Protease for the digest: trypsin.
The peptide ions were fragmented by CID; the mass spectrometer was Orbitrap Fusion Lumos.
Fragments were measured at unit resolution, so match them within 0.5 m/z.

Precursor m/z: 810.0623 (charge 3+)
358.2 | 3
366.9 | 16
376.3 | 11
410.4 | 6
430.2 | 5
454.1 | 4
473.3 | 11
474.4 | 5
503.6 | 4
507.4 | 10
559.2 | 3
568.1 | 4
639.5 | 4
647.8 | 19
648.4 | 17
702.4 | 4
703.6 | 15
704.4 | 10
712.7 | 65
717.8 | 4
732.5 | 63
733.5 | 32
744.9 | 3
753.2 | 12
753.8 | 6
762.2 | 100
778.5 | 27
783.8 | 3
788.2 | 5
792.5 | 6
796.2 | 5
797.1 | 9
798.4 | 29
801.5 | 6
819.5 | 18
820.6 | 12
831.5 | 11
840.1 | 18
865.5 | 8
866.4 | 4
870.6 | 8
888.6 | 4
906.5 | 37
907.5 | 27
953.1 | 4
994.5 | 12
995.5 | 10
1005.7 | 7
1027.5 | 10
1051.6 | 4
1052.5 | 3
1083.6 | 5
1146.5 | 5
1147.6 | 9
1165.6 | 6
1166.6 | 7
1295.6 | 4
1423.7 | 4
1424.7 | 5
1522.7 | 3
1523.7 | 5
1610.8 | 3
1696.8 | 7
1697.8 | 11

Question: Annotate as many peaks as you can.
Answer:
* 376.3 = y1
* 507.4 = y2
* 732.5 = y4
* 366.9 = y4^2+
* 819.5 = y5
* 410.4 = y5^2+
* 906.5 = y6
* 1005.7 = y7
* 568.1 = y8^2+
* 717.8 = y11^2+
* 702.4 = b4
* 865.5 = b5
* 994.5 = b6
* 1051.6 = b7
* 1165.6 = b8
* 647.8 = b9^2+
* 1423.7 = b10
* 712.7 = b10^2+
* 1522.7 = b11
* 762.2 = b11^2+
* 1696.8 = b13
* 801.5 = y5-H2O
* 1147.6 = b8-H2O
* 703.6 = b10-H2O^2+
* 840.1 = b13-H2O^2+
* 733.5 = y4 isotope
* 820.6 = y5 isotope
* 866.4 = b5 isotope
* 907.5 = y6 isotope
* 995.5 = b6 isotope
* 1052.5 = b7 isotope

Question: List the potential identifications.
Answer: [TMT6plex]-TQENYEGNEEVSSPQMK[TMT6plex]
Match probability: 0.99
Not ruled out: none in contention

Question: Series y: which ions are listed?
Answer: y1, y2, y4, y5, y6, y7, y8 and y11.

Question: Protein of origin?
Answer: Ubiquitin carboxyl-terminal hydrolase 9Y (USP9Y, O00507), residues 2537 to 2553.

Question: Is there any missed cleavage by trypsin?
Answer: No site was missed.